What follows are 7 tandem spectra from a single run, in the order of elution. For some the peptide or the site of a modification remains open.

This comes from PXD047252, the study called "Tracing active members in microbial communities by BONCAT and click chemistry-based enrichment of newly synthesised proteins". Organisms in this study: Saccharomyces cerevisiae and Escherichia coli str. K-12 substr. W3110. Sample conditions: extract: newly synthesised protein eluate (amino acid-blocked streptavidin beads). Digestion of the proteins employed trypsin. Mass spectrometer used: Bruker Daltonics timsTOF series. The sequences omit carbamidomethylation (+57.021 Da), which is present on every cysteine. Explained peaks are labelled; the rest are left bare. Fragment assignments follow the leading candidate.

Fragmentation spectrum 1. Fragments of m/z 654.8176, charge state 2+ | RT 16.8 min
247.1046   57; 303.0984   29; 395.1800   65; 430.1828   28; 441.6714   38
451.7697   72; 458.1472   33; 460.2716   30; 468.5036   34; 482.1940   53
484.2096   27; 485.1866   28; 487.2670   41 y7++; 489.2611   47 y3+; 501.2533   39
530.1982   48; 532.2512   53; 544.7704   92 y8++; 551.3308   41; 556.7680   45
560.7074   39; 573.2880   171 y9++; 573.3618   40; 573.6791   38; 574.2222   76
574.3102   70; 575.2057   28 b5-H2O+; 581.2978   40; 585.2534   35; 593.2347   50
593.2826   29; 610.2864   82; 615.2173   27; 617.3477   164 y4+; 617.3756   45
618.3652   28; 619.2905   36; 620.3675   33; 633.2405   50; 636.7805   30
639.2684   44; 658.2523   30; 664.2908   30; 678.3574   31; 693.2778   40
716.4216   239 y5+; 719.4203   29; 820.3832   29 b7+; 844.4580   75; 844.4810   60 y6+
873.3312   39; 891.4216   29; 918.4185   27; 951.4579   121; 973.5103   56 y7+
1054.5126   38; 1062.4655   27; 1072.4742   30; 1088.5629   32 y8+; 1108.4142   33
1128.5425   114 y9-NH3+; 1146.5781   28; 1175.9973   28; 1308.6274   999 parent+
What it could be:
1) YGDEQVKQWR	0.99
PTMs: none; Calculated mass: 1307.6258 Da; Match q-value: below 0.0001; From protein: 2,3-bisphosphoglycerate-dependent phosphoglycerate mutase (gpmA, P62709); Protein's organism: Escherichia coli; Order not fixed by the main ion series: Q8-R10

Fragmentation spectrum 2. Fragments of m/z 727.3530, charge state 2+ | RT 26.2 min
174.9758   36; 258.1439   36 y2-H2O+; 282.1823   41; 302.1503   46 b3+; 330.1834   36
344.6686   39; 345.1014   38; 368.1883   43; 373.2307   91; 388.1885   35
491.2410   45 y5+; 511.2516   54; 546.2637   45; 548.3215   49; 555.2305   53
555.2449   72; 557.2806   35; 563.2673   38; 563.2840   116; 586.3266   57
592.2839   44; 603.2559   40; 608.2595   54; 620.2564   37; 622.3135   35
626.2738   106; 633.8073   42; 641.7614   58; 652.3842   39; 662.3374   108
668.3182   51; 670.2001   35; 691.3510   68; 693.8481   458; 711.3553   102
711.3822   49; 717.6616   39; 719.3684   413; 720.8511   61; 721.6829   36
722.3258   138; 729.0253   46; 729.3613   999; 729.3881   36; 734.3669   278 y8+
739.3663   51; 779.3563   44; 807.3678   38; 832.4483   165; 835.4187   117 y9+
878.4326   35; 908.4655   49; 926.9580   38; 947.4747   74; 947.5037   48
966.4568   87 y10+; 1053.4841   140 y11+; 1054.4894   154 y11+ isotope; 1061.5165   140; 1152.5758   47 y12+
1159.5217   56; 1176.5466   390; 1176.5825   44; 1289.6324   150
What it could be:
1) VAMVSMTGSVSAGEK	0.90
PTMs: none; Calculated mass: 1452.6953 Da; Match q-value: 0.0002; From protein: Lactaldehyde dehydrogenase (aldA, P25553); Protein's organism: Escherichia coli; Order not fixed by the main ion series: V1-M3, G8-V10, S11-K15

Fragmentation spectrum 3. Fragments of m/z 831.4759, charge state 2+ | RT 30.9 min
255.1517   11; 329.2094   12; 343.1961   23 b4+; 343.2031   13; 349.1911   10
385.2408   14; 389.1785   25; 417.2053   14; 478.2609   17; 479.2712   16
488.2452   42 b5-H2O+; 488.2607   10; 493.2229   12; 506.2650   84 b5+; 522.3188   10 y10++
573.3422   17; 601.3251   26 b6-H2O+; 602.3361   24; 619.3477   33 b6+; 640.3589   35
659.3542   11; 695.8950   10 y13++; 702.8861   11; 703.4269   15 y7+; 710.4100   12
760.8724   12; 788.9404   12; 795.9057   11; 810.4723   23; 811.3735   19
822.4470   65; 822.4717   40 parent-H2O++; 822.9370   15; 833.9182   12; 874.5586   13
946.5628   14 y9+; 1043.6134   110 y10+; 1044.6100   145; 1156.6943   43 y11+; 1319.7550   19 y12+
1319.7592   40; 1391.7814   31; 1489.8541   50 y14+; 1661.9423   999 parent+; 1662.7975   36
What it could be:
1) ATVAYIPKDSVIGLSK	0.90
PTMs: none; Calculated mass: 1660.9400 Da; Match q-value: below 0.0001; From protein: GTP cyclohydrolase 1 (folE, P0A6T7); Protein's organism: Escherichia coli; Order not fixed by the main ion series: A1-T2, K8-D9, S10-K16

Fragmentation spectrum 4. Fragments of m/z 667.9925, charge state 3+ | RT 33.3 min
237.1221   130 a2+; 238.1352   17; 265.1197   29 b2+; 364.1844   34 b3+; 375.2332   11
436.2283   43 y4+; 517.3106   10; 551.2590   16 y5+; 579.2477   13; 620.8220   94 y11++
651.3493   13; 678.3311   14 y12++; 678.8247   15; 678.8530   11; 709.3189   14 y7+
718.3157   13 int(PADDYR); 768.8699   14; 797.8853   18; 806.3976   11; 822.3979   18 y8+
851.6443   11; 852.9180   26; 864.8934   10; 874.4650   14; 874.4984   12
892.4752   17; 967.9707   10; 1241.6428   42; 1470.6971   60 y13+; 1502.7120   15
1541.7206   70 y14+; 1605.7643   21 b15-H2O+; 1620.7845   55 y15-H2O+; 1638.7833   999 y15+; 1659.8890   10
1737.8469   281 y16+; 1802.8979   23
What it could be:
1) TYVPADDYRVLGTDGFGR	0.99
PTMs: none; Calculated mass: 2000.9592 Da; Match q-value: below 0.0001; From protein: Pyruvate dehydrogenase E1 component (aceE, P0AFG9); Protein's organism: Escherichia coli; Order not fixed by the main ion series: T1-Y2, Y8-V10, G12-T13, G15-R18

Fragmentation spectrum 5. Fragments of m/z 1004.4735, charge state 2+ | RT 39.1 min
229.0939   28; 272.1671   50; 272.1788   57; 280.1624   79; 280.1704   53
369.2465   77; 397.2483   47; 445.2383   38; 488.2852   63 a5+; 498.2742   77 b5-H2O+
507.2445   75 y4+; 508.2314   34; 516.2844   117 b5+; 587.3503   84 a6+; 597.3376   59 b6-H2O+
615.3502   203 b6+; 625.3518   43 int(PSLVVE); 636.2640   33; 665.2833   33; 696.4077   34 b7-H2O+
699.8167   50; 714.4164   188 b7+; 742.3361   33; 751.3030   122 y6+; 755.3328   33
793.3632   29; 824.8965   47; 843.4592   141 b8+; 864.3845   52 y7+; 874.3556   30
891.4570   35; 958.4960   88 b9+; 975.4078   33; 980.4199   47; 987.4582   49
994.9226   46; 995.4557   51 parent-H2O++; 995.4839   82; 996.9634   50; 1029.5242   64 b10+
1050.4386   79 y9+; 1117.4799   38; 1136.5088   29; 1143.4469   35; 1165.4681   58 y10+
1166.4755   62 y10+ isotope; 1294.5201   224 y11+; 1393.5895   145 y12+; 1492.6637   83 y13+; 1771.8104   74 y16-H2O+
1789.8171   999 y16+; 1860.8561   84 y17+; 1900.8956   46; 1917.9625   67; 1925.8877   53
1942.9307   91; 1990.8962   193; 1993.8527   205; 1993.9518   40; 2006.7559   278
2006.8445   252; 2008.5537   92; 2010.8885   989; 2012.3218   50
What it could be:
1) FAPSLVVEDADIDEGM[Oxidation]QR	0.99
PTMs: oxidation on M16; Calculated mass: 2006.9255 Da; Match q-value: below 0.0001; From protein: Acetylornithine/succinyldiaminopimelate aminotransferase (argD, Q8X4S6); Protein's organism: Escherichia coli; Order not fixed by the main ion series: P3-L5, D13-E14, G15-R18

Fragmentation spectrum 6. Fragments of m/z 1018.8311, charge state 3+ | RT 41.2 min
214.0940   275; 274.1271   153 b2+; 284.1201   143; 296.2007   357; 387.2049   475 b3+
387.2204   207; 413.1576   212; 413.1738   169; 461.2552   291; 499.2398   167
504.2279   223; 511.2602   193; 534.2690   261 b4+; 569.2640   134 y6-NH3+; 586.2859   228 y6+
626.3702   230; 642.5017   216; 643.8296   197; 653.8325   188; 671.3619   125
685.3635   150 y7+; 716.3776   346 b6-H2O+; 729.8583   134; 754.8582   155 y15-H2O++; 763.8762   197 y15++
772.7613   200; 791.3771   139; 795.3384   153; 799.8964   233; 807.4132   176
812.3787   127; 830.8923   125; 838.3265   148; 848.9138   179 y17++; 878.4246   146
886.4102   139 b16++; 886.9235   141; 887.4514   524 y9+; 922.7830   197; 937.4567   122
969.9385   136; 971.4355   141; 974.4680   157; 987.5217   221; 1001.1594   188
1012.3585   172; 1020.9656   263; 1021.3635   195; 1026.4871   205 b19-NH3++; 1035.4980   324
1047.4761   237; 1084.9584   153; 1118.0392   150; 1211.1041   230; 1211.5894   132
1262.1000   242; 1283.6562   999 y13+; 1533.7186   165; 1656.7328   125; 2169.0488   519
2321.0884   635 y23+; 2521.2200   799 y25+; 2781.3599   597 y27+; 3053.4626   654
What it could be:
1) ICLFTVSDDGHLVAQDPAEVTTVEGAGPR	0.90
PTMs: only the fixed ones; Calculated mass: 3053.4764 Da; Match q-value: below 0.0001; From protein: 6-phosphogluconolactonase (pgl, Q8X926); Protein's organism: Escherichia coli; Order not fixed by the main ion series: I1-C2, T5-V6, S7-L12, V13-A14, Q15-D16, P17-V20, E24-R29

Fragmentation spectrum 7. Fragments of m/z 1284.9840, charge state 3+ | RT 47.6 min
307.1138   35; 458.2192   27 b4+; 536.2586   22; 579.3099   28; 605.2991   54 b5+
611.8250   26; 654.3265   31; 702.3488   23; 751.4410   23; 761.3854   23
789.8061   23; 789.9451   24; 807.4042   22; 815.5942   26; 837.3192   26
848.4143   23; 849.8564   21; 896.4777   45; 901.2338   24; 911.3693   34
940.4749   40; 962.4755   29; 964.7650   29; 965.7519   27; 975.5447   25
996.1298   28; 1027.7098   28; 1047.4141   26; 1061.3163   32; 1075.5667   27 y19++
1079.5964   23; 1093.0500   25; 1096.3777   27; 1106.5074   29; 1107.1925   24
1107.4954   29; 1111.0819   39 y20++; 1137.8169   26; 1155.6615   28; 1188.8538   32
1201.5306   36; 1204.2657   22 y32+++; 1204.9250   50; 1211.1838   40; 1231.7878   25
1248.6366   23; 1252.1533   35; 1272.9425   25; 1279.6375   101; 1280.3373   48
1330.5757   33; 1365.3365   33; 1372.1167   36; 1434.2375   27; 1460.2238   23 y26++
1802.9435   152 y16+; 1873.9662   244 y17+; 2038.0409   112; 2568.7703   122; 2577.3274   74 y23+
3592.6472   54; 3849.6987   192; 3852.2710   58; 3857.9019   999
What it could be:
1) IENTFLSEDQVDQLALYAPQATVNRIDNYEVVGK	0.60